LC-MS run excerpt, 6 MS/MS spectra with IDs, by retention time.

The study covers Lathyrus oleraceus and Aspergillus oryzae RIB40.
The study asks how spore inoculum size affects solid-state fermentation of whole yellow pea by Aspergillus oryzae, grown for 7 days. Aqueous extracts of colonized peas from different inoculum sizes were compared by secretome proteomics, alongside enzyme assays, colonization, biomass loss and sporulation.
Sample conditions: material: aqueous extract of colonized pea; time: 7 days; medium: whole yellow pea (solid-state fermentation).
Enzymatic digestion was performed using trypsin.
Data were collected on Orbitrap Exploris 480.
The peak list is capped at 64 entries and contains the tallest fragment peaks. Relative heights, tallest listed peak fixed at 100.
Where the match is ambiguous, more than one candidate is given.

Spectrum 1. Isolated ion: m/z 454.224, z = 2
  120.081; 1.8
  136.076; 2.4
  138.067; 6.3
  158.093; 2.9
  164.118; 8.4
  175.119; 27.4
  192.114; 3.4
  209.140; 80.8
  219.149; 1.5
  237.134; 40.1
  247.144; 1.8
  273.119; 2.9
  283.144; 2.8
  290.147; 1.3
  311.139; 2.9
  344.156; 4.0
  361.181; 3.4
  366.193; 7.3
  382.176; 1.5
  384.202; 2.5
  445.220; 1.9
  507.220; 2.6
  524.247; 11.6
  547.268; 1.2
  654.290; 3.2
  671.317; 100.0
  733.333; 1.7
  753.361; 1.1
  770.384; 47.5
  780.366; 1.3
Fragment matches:
* 120.081 = F immonium
* 136.076 = Y immonium
* 158.093 = y1-NH3
* 175.119 = y1
* 209.140 = a2
* 219.149 = int(VF-CO)
* 237.134 = b2
* 247.144 = int(VF)
* 273.119 = y2-NH3
* 283.144 = int(FY-CO)
* 290.147 = y2
* 311.139 = int(FY)
* 344.156 = y3-NH3
* 361.181 = y3
* 366.193 = b3-H2O
* 382.176 = int(FYA)
* 384.202 = b3
* 445.220 = p-H2O^2+
* 507.220 = y4-NH3
* 524.247 = y4
* 547.268 = b4
* 654.290 = y5-NH3
* 671.317 = y5
* 733.333 = b6
* 753.361 = y6-NH3
* 770.384 = y6
Putative peptide: HVFYADR [99%]

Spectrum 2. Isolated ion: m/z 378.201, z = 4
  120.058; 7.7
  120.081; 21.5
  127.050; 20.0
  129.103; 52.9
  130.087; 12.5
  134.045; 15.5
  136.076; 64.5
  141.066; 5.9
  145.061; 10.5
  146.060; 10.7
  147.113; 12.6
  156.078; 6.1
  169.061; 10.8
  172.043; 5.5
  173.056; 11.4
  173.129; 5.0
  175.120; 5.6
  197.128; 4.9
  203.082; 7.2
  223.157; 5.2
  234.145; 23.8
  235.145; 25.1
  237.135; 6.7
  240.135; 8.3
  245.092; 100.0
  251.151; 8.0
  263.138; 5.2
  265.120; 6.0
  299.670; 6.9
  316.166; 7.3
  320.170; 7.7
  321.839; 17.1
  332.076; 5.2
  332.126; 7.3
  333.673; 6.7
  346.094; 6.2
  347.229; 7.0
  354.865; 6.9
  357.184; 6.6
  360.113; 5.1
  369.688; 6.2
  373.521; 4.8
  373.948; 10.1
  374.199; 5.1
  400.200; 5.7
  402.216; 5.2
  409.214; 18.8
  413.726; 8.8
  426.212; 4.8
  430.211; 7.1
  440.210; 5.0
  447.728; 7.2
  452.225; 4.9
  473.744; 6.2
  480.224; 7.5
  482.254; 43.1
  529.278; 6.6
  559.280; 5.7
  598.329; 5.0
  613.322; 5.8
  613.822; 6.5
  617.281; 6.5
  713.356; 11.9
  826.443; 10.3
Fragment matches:
* 129.103 = y1-H2O
* 130.087 = y1-NH3
* 136.076 = Y immonium
* 147.113 = y1
* 169.061 = b2-NH3
* 223.157 = int(HL-CO)
* 234.145 = y2
* 235.145 = int(VY-CO)
* 237.135 = int(VH)
* 251.151 = int(HL)
* 263.138 = int(VY)
* 299.670 = y5^2+
* 321.839 = y8^3+
* 333.673 = b6-H2O^2+
* 347.229 = y3
* 354.865 = y9^3+
* 357.184 = y6^2+
* 373.948 = p-NH3^4+
* 374.199 = p-NH3^4+ iso1
* 400.200 = int(YVH)
* 409.214 = y10^3+
* 413.726 = y7^2+
* 426.212 = b11^3+
* 430.211 = b4-H2O
* 447.728 = b8-H2O^2+
* 452.225 = int(NHIS)
* 473.744 = y8-NH3^2+
* 480.224 = int(HLDN)
* 482.254 = y8^2+
* 529.278 = b5-H2O
* 598.329 = y5
* 613.322 = y10^2+
* 613.822 = y10^2+ iso1
* 713.356 = y6
* 826.443 = y7
Putative peptide: QGVYVHLDNHISK [99%]

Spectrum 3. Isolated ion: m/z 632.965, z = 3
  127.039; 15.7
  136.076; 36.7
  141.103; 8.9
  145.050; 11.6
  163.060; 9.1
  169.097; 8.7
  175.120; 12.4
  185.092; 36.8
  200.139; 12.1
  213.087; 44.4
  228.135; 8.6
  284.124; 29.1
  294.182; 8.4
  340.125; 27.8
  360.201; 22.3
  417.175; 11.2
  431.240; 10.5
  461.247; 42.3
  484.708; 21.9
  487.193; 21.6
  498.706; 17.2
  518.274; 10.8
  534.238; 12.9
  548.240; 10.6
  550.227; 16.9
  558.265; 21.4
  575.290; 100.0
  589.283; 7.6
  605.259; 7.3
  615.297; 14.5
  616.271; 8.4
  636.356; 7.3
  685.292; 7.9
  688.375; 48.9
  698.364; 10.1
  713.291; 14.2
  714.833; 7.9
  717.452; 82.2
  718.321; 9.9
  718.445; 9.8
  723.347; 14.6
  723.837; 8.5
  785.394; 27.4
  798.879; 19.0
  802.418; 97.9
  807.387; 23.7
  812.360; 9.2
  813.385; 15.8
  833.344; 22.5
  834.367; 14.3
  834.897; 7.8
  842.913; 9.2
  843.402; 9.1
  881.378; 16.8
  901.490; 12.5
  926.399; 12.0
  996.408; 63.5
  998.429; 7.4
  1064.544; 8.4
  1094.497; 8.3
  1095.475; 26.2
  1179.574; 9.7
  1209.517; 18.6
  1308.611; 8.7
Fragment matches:
* 136.076 = Y immonium
* 141.103 = int(PA-CO)
* 169.097 = int(PA)
* 175.120 = y1
* 185.092 = a2
* 200.139 = int(NL-CO)
* 213.087 = b2
* 228.135 = int(NL)
* 284.124 = b3
* 360.201 = y3
* 417.175 = b8^2+
* 461.247 = y4
* 498.706 = b9^2+
* 548.240 = b10^2+
* 550.227 = int(PAHED)
* 558.265 = y5-NH3
* 575.290 = y5
* 605.259 = b11^2+
* 688.375 = y6
* 713.291 = int(PAHEDY)
* 714.833 = y12-NH3^2+
* 718.321 = b7
* 723.347 = y12^2+
* 785.394 = y7-NH3
* 798.879 = y14-NH3^2+
* 802.418 = y7
* 807.387 = y14^2+
* 833.344 = b8
* 842.913 = y15^2+
* 901.490 = y8
* 996.408 = b9
* 1064.544 = y9
* 1095.475 = b10
* 1179.574 = y10
* 1209.517 = b11
* 1308.611 = y11
Putative peptide: DPAPAHEDYVNLNTGQR [99%]

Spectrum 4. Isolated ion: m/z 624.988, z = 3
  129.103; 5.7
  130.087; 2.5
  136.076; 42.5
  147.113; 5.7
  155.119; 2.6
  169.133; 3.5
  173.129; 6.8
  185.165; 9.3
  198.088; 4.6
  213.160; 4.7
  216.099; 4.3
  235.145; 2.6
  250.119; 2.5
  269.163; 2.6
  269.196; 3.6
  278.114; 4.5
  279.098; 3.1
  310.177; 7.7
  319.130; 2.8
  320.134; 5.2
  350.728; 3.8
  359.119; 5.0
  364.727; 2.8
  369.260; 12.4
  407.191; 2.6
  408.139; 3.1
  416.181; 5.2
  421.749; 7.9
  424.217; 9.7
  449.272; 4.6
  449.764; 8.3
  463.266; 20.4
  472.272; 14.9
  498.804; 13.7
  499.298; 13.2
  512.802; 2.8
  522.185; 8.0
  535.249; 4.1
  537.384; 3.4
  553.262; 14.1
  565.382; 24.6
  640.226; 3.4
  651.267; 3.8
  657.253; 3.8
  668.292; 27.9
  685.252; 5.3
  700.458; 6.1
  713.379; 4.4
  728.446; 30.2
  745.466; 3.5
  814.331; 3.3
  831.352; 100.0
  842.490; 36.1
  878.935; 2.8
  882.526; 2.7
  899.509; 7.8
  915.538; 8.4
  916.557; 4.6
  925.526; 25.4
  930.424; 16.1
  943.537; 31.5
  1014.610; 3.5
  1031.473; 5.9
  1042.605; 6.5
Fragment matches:
* 129.103 = y1-H2O
* 130.087 = y1-NH3
* 136.076 = Y immonium
* 147.113 = y1
* 185.165 = a2
* 198.088 = int(NT-H2O)
* 213.160 = b2
* 216.099 = int(NT)
* 250.119 = int(YN-CO)
* 278.114 = int(YN)
* 279.098 = int(YD)
* 310.177 = y2
* 359.119 = int(DEN)
* 364.727 = b6^2+
* 369.260 = b3
* 407.191 = y3-NH3
* 408.139 = int(YDE)
* 416.181 = y6^2+
* 421.749 = b7^2+
* 424.217 = y3
* 463.266 = b8-H2O^2+
* 472.272 = b8^2+
* 512.802 = b9-H2O^2+
* 522.185 = int(YDEN)
* 535.249 = y4-H2O
* 537.384 = a5
* 553.262 = y4
* 565.382 = b5
* 651.267 = y5-NH3
* 668.292 = y5
* 728.446 = b6
* 814.331 = y6-NH3
* 831.352 = y6
* 842.490 = b7
* 878.935 = y14-NH3^2+
* 915.538 = a8
* 925.526 = b8-H2O
* 930.424 = y7
* 943.537 = b8
* 1014.610 = a9
* 1031.473 = y8
* 1042.605 = b9
Putative peptide: VLRPVYNTVYDENYK [99%]

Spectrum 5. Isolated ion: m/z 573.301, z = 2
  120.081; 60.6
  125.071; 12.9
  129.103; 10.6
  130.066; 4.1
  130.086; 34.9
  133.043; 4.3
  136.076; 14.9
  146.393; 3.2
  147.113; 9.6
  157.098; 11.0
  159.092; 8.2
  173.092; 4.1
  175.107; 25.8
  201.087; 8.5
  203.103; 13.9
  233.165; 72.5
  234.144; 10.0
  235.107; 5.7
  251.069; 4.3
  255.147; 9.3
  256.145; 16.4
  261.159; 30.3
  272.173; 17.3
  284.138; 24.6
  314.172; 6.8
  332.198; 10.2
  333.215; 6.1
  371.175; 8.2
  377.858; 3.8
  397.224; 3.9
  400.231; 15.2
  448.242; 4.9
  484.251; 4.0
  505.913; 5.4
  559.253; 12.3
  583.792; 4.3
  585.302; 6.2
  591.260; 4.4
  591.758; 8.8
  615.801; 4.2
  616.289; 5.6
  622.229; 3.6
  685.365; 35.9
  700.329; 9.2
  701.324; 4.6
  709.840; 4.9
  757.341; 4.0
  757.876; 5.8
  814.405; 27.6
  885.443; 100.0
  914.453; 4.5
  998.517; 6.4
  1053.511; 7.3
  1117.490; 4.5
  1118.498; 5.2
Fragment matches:
* 120.081 = F immonium
* 173.092 = int(AE-CO)
* 201.087 = int(AE)
* 233.165 = a2
* 255.147 = y2-NH3
* 261.159 = b2
* 272.173 = y2
* 314.172 = int(LAE)
* 332.198 = b3
* 400.231 = y3
* 685.365 = y6
* 814.405 = y7
* 885.443 = y8
* 998.517 = y9
Putative peptide: FLAELGDQPR [99%]
Apparently also in the isolation window: TTPWLGM[+15.9949]NVDHDVSK (3+, m/z 572.60): y1 147.113, b2 203.103, y2 234.144, y3 333.215, y4 448.242, y5 585.302, y6 700.329, y10 1117.490

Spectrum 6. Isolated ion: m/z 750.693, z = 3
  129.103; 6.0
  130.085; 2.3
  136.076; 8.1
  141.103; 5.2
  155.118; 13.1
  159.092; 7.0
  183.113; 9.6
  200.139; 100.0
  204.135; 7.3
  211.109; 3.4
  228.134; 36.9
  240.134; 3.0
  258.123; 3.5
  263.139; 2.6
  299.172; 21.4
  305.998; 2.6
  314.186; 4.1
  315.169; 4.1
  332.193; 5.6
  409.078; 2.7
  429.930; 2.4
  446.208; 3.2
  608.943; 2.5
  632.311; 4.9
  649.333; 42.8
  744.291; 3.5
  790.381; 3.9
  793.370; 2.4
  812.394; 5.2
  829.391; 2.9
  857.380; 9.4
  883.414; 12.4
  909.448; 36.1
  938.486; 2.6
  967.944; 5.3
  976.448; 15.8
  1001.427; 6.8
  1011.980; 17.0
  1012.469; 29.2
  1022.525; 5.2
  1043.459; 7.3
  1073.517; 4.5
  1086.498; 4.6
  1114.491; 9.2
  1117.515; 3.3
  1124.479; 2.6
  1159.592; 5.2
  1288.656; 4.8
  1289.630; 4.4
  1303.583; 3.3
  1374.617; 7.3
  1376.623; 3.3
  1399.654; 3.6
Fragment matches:
* 129.103 = y1-H2O
* 130.085 = y1-NH3
* 136.076 = Y immonium
* 159.092 = W immonium
* 200.139 = a2
* 204.135 = y2
* 211.109 = b2-NH3
* 228.134 = b2
* 258.123 = int(AW)
* 299.172 = b3
* 315.169 = y3-NH3
* 332.193 = y3
* 446.208 = int(PGYQ)
* 632.311 = y6-NH3
* 649.333 = y6
* 790.381 = y13^2+
* 812.394 = y7
* 883.414 = y15^2+
* 909.448 = y8
* 967.944 = y16-NH3^2+
* 976.448 = y16^2+
* 1011.980 = y17^2+
* 1022.525 = y9
* 1159.592 = y10
* 1399.654 = y12-NH3
Putative peptide: NIAWGEYQEHLPYPGYQGK [99%]